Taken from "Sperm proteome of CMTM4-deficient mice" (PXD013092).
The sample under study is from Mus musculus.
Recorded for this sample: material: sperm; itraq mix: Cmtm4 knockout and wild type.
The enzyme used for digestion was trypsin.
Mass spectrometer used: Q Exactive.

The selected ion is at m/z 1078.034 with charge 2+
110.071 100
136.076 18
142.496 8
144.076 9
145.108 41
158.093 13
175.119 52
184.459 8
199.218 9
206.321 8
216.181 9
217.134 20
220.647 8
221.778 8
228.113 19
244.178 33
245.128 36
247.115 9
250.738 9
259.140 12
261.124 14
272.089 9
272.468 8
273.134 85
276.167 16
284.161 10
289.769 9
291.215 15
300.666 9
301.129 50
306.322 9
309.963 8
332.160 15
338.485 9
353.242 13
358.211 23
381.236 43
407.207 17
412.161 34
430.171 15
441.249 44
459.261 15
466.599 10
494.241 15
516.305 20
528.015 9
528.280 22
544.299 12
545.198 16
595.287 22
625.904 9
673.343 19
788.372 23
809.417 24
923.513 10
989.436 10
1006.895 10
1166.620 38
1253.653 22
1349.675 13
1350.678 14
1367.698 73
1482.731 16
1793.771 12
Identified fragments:
y1 +R: 175.119
y2 +T: 276.167
y3 +M: 407.207
y4 +S: 494.241
y5 +T: 595.287
y7 +TI: 809.417
y10 +PFL: 1166.620
y11 +S: 1253.653
y12 +N: 1367.698
y13 +N[+0.9840]: 1482.731
b1 +[+144.1021]-V: 244.178
b2 +H: 381.236
b3 +Y: 544.299
b4 +E: 673.343
b5 +N[+0.9840]: 788.372
b7 +NS: 989.436
y1-NH3: 158.093
y2-NH3: 259.140
y12-H2O: 1349.675
y12-NH3: 1350.678
a1: 216.181
a2: 353.242
a3: 516.305
int(PF-CO): 217.134
int(PF): 245.128
int(HY-CO): 273.134
int(HY): 301.129
int(SPF): 332.160
int(PFL): 358.211
int(HYE-H2O): 412.161
int(HYE): 430.171
int(PFLT): 459.261
int(HYEN[+0.9840]): 545.198
imm H: 110.071
imm Y: 136.076
whole tag: 145.108
Proposed sequence: [+144.1021]-VHYEN[+0.9840]NSPFLTITSMTR
Match probability: 99%
Modifications: an iTRAQ 4-plex tag on the N-terminus and deamidation on N5 | Chemical formula: C92[13C]3H147N24[15N]O30S | Explained intensity: 76% | Cleavages seen: 13 of 16 | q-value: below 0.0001 | Measured neutral mass: 2154.053 Da